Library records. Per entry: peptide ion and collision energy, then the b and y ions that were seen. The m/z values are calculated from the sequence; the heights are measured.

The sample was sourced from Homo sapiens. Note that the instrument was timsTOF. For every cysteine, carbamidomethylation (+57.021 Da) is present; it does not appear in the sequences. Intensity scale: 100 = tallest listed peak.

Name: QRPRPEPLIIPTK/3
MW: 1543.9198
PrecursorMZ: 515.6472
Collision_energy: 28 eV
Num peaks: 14
248.160 30 y2
345.213 58 y3
382.712 99 b6 2+
391.263 43 y7 2+
487.780 99 b8 2+
544.322 71 b9 2+
571.381 37 y5
600.864 100 b10 2+
649.391 23 b11 2+
699.914 47 b12 2+
764.416 32 b6
781.518 25 y7
1087.637 58 b9
1200.721 31 b10

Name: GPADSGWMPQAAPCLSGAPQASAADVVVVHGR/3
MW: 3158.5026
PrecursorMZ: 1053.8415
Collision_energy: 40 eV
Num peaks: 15
428.178 75 b5
567.336 35 y5
671.278 62 b7
703.381 83 y14 2+
765.473 53 y7
767.410 68 y16 2+
802.319 25 b8
880.500 20 y8
899.372 56 b9
996.010 78 y20 2+
1098.467 39 b11
1169.504 28 b12
1179.603 100 y24 2+
1245.123 55 y25 2+
1626.704 28 b16

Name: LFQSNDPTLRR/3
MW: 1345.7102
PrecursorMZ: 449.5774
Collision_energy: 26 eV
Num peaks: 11
261.160 36 b2
273.180 70 y4 2+
321.706 60 y5 2+
436.241 28 y7 2+
479.757 70 y8 2+
543.786 100 y9 2+
545.352 28 y4
617.320 73 y10 2+
642.405 29 y5
757.432 13 y6
871.474 33 y7

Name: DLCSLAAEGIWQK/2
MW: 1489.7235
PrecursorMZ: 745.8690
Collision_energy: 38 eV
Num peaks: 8
461.251 100 y3
631.356 68 y5
660.302 50 b6
760.399 80 y6
831.436 41 y7
902.473 66 y8
1015.557 56 y9
1262.620 49 y11

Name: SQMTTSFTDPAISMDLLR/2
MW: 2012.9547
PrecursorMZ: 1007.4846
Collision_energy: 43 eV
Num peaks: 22
347.138 23 b3
401.287 28 y3
448.186 20 b4
516.314 18 y4
549.234 39 b5
636.266 17 b6
647.354 20 y5
734.387 100 y6
783.334 15 b7
847.471 38 y7
884.382 58 b8
918.508 17 y8
999.409 35 b9
1015.560 29 y9
1130.587 16 y10
1167.499 14 b11
1231.635 15 y11
1280.583 10 b12
1378.703 10 y12
1465.736 27 y13
1566.783 12 y14
1667.831 11 y15

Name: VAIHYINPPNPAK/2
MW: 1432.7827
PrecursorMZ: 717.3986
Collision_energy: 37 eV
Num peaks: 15
315.203 49 y3
421.256 35 b4
429.246 15 y4
526.298 11 y5
584.319 100 b5
623.351 29 y6
697.403 11 b6
737.394 17 y7
811.446 30 b7
850.478 14 y8
908.499 9 b8
1013.541 32 y9
1119.595 12 b10
1150.600 15 y10
1263.684 6 y11